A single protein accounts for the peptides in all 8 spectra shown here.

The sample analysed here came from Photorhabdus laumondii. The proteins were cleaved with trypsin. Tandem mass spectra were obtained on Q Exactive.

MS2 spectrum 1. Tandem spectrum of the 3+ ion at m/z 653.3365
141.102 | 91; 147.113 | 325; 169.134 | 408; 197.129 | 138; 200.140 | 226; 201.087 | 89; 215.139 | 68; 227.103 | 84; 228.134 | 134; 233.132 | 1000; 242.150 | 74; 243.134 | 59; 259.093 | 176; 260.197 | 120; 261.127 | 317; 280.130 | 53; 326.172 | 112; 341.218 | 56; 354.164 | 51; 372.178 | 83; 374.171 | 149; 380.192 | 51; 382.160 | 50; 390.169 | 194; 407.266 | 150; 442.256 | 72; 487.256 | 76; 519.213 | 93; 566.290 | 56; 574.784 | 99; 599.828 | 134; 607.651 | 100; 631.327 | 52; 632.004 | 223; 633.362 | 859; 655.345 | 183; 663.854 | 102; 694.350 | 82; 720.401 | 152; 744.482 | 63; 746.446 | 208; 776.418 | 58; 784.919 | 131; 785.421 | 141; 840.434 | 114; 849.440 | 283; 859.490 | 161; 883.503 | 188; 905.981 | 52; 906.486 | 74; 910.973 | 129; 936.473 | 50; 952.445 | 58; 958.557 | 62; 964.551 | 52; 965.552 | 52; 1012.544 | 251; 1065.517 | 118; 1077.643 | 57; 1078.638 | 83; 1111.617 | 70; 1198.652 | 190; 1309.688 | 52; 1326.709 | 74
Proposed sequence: M(ox)LEEIQSVEHIPEFIK (near certain)
Annotated peaks:
147.113	y1
260.197	y2
407.266	y3
633.362	y5
746.446	y6
883.503	y7
442.256	y7(2+)
1012.544	y8
1111.617	y9
1198.652	y10
599.828	y10(2+)
1326.709	y11
663.854	y11(2+)
720.401	y12(2+)
784.919	y13(2+)
849.440	y14(2+)
905.981	y15(2+)
261.127	b2
390.169	b3
519.213	b4
1309.688	y11-NH3
655.345	y11-NH3(2+)
840.434	y14-H2O(2+)
197.129	b2-CH4SO
326.172	b3-CH4SO
233.132	a2
632.004	precursor-CH4SO(3+)
215.139	LE-CO internal
227.103	PE internal
242.150	IQ internal
243.134	LE internal
259.093	EE internal
354.164	LEE-H2O internal
372.178	LEE internal
374.171	PEF internal
380.192	EHI internal
487.256	IPEF internal
785.421	y13(2+) iso1
906.486	y15(2+) iso1

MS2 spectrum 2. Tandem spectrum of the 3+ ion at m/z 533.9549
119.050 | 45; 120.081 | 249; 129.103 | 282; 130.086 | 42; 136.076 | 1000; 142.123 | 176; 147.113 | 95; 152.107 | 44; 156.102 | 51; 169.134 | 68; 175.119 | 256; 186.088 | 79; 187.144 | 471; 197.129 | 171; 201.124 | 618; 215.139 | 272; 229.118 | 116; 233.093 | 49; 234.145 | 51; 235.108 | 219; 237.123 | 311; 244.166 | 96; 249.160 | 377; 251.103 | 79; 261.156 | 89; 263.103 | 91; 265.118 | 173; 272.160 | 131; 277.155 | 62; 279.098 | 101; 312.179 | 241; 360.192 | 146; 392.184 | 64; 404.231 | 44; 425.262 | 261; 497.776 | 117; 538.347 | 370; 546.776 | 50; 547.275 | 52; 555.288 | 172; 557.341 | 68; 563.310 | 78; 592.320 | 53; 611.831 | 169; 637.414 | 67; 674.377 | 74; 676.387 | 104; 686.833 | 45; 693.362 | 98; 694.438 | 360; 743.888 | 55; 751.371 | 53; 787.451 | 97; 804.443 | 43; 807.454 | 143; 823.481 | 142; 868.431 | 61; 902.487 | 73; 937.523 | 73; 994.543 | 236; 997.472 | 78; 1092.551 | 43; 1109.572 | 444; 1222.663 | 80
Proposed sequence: ITYIDGNEGVLLHR (near certain)
Annotated peaks:
175.119	y1
312.179	y2
425.262	y3
538.347	y4
637.414	y5
694.438	y6
823.481	y7
937.523	y8
994.543	y9
497.776	y9(2+)
1109.572	y10
555.288	y10(2+)
1222.663	y11
611.831	y11(2+)
693.362	y12(2+)
743.888	y13(2+)
215.139	b2
1092.551	y10-NH3
546.776	y10-NH3(2+)
197.129	b2-H2O
360.192	b3-H2O
187.144	a2
201.124	ID-CO internal
229.118	ID internal
237.123	TY-CO internal
249.160	YI-CO internal
265.118	TY internal
277.155	YI internal
392.184	YID internal
136.076	imm Y
547.275	y10-NH3(2+) iso1

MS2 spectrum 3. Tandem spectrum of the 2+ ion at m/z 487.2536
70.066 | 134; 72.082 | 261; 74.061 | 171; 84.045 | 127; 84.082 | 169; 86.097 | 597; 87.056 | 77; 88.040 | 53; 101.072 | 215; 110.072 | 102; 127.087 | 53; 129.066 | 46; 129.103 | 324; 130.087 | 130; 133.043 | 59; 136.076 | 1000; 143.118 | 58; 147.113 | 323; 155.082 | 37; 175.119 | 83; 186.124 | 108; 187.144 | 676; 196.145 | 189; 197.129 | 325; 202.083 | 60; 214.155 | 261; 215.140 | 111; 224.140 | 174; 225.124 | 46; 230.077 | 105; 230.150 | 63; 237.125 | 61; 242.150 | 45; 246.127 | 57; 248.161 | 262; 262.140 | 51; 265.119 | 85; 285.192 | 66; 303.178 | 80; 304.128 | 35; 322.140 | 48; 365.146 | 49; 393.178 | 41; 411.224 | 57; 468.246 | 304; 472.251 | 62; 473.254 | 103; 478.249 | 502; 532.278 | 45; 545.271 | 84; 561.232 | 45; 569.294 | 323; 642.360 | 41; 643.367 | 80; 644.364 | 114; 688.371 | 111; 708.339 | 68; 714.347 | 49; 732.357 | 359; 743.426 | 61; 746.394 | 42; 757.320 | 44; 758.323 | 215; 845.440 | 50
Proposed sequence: QLYTGYTK (near certain)
Annotated peaks:
147.113	y1
248.161	y2
411.224	y3
468.246	y4
569.294	y5
732.357	y6
845.440	y7
242.150	b2
129.103	y1-H2O
130.087	y1-NH3
230.150	y2-H2O
714.347	y6-H2O
224.140	b2-H2O
225.124	b2-NH3
545.271	b5-H2O
708.339	b6-H2O
101.072	a1
214.155	a2
478.249	precursor-H2O(2+)
237.125	YT-CO internal
265.119	YT internal
304.128	YTG-H2O internal
322.140	YTG internal
74.061	imm T
84.045	imm Q-NH3
84.082	imm K-NH3
86.097	imm L/I
136.076	imm Y

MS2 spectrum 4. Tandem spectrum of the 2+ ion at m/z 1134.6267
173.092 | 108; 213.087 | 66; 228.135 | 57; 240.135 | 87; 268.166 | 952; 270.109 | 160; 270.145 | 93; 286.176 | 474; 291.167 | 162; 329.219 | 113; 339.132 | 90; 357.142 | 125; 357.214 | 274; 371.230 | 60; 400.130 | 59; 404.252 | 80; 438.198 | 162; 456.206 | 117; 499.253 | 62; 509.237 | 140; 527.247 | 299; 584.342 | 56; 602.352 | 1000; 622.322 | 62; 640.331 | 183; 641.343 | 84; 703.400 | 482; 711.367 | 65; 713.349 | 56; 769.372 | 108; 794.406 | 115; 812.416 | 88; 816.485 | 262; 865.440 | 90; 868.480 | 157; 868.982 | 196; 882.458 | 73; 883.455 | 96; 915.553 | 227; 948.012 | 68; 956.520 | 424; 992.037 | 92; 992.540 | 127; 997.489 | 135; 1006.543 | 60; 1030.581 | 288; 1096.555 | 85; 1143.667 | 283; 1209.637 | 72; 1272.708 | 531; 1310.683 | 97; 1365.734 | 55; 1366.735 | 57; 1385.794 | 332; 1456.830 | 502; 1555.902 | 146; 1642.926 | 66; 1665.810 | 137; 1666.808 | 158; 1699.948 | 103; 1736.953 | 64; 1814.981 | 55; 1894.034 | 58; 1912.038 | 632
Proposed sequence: ATLAPDGSVAIELDVLTPTLGSK (near certain)
Annotated peaks:
291.167	y3
404.252	y4
602.352	y6
703.400	y7
816.485	y8
915.553	y9
1030.581	y10
1143.667	y11
1272.708	y12
1385.794	y13
1456.830	y14
1555.902	y15
1642.926	y16
1699.948	y17
1814.981	y18
1912.038	y19
956.520	y19(2+)
992.037	y20(2+)
173.092	b2
286.176	b3
357.214	b4
713.349	b8
812.416	b9
883.455	b10
584.342	y6-H2O
1894.034	y19-H2O
948.012	y19-NH3(2+)
268.166	b3-H2O
794.406	b9-H2O
865.440	b10-H2O
329.219	a4
213.087	PD internal
270.109	PDG internal
357.142	PDGS internal
371.230	SVAI internal
456.206	PDGSV internal
527.247	PDGSVA internal
992.540	y20(2+) iso1

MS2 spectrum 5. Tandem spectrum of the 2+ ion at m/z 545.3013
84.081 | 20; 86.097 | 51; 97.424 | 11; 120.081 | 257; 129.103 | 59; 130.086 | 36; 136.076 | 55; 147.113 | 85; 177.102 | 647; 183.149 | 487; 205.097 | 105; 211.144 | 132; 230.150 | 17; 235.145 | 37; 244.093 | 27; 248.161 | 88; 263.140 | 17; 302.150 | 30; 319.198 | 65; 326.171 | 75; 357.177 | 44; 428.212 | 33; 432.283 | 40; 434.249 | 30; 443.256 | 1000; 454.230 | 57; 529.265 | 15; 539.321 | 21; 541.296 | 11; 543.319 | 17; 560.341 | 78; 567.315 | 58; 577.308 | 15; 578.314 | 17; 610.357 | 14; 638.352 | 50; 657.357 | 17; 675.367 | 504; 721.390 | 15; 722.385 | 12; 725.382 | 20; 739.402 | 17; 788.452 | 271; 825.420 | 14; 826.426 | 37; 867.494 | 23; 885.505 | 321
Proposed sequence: GFPIDQLATK (near certain)
Annotated peaks:
147.113	y1
248.161	y2
319.198	y3
432.283	y4
560.341	y5
675.367	y6
788.452	y7
885.505	y8
443.256	y8(2+)
205.097	b2
302.150	b3
129.103	y1-H2O
130.086	y1-NH3
230.150	y2-H2O
543.319	y5-NH3
657.357	y6-H2O
867.494	y8-H2O
434.249	y8-H2O(2+)
825.420	b8-NH3
177.102	a2
183.149	PI-CO internal
211.144	PI internal
244.093	DQ internal
326.171	PID internal
357.177	IDQ internal
428.212	DQLA internal
454.230	PIDQ internal
567.315	PIDQL internal
638.352	PIDQLA internal
84.081	imm K-NH3
86.097	imm L/I
120.081	imm F

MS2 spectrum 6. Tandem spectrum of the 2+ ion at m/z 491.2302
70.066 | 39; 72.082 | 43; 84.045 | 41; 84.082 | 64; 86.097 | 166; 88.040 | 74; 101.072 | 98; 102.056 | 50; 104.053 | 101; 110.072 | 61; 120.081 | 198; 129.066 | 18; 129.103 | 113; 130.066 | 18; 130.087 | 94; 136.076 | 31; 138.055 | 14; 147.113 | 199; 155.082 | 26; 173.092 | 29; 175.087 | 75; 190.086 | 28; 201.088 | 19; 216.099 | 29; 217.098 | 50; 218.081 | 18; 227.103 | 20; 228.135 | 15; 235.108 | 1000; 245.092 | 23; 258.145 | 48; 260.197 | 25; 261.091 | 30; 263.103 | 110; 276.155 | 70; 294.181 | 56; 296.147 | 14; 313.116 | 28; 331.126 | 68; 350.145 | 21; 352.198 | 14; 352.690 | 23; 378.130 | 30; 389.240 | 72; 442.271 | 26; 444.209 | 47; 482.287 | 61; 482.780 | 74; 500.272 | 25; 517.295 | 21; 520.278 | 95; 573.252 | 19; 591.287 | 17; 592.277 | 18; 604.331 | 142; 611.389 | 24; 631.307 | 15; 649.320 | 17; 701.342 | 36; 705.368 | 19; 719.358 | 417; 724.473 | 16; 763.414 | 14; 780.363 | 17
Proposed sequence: DFDSQLEK (near certain)
Annotated peaks:
147.113	y1
276.155	y2
389.240	y3
517.295	y4
604.331	y5
719.358	y6
263.103	b2
378.130	b3
129.103	y1-H2O
130.087	y1-NH3
258.145	y2-H2O
500.272	y4-NH3
701.342	y6-H2O
245.092	b2-H2O
88.040	a1
235.108	a2
216.099	SQ internal
313.116	DSQ-H2O internal
331.126	DSQ internal
444.209	DSQL internal
84.045	imm E-H2O
84.082	imm K-NH3
86.097	imm L/I
101.072	imm Q
102.056	imm E
120.081	imm F

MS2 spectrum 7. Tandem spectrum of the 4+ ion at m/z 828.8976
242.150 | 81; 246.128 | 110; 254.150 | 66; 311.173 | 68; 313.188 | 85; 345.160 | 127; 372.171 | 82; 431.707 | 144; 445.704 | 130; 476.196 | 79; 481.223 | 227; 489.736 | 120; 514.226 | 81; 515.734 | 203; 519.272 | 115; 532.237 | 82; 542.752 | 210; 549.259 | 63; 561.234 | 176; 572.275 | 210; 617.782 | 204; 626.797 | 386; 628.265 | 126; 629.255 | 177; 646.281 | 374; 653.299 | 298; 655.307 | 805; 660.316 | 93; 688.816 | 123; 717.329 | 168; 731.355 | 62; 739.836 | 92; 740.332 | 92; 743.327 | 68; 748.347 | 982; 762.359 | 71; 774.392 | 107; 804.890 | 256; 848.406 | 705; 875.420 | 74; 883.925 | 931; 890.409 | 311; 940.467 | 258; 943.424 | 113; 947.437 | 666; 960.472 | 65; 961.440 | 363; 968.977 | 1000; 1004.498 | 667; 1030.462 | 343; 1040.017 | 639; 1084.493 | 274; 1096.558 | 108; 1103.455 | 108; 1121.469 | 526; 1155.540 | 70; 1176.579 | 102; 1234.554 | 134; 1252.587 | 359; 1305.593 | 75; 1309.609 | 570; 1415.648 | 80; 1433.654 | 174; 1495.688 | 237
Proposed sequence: TAGSSGANPFAC(cam)IAAGIASLWGPAHGGANEAC(cam)LR (near certain)
Annotated peaks:
519.272	y4
762.359	y6
947.437	y9
1084.493	y10
542.752	y10(2+)
1155.540	y11
1252.587	y12
626.797	y12(2+)
1309.609	y13
655.307	y13(2+)
1495.688	y14
748.347	y14(2+)
804.890	y15(2+)
848.406	y16(2+)
883.925	y17(2+)
940.467	y18(2+)
968.977	y19(2+)
1004.498	y20(2+)
1040.017	y21(2+)
1096.558	y22(2+)
1176.579	y23(2+)
532.237	b7
646.281	b8
743.327	b9
890.409	b10
961.440	b11
1121.469	b12
1234.554	b13
1305.593	b14
1433.654	b16
739.836	y14-NH3(2+)
960.472	y19-NH3(2+)
514.226	b7-H2O
628.265	b8-H2O
629.255	b8-NH3
943.424	b11-H2O
1103.455	b12-H2O
1415.648	b16-H2O
242.150	AGI internal
313.188	IAAG internal
345.160	AC(cam)I internal
476.196	PFAC(cam) internal
660.316	PFAC(cam)IA internal
740.332	y14-NH3(2+) iso1

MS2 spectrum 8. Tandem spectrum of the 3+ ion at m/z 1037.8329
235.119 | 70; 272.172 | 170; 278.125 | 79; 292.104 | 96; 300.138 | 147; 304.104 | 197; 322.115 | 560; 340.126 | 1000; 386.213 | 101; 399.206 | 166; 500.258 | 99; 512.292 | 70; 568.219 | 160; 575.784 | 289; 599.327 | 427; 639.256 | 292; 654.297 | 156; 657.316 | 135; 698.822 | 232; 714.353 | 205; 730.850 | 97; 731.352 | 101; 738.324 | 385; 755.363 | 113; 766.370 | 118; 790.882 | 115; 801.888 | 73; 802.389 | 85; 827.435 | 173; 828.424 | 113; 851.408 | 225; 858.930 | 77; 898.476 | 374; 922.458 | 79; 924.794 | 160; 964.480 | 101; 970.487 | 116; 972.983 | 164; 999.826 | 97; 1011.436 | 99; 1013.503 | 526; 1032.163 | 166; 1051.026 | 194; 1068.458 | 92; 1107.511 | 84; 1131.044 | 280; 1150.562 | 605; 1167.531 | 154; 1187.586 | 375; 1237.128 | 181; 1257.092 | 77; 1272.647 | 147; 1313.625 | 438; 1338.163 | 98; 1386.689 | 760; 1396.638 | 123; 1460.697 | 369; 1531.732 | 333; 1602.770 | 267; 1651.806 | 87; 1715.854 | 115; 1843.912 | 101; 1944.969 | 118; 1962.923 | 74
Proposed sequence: DSHPMAVLC(cam)GVTGALAAFYHDALDVNNPR (near certain)
Annotated peaks:
272.172	y2
386.213	y3
500.258	y4
599.327	y5
714.353	y6
827.435	y7
898.476	y8
1013.503	y9
1150.562	y10
575.784	y10(2+)
1313.625	y11
657.316	y11(2+)
1460.697	y12
730.850	y12(2+)
1531.732	y13
766.370	y13(2+)
1602.770	y14
801.888	y14(2+)
1715.854	y15
1843.912	y17
922.458	y17(2+)
1944.969	y18
972.983	y18(2+)
1051.026	y20(2+)
1131.044	y21(2+)
1187.586	y22(2+)
1237.128	y23(2+)
1272.647	y24(2+)
1338.163	y25(2+)
1386.689	y26(2+)
924.794	y26(3+)
970.487	y27(3+)
340.126	b3
568.219	b5
639.256	b6
738.324	b7
851.408	b8
1011.436	b9
1068.458	b10
1167.531	b11
1396.638	b14
698.822	b14(2+)
755.363	b15(2+)
790.882	b16(2+)
1651.806	b17
1107.511	b21(2+)
1257.092	b24(2+)
322.115	b3-H2O
654.297	b13-H2O(2+)
1032.163	precursor-NH3(3+)
235.119	HP internal
300.138	PMA internal
399.206	PMAV internal
512.292	PMAVL internal
731.352	y12(2+) iso1
802.389	y14(2+) iso1

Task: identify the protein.
Citrate synthase (GPY51_02795, A0A6L9JJ64).

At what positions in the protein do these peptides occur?
ATLAPDGSVAIELDVLTPTLGSK (6-28), ITYIDGNEGVLLHR (57-70), GFPIDQLATK (71-80), DSHPMAVLCGVTGALAAFYHDALDVNNPR (128-156), TAGSSGANPFACIAAGIASLWGPAHGGANEACLR (241-274), MLEEIQSVEHIPEFIK (275-290), QLYTGYTK (411-418), DFDSQLEK (420-427).

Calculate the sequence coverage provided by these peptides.
33% of the sequence (142 out of 427 residues).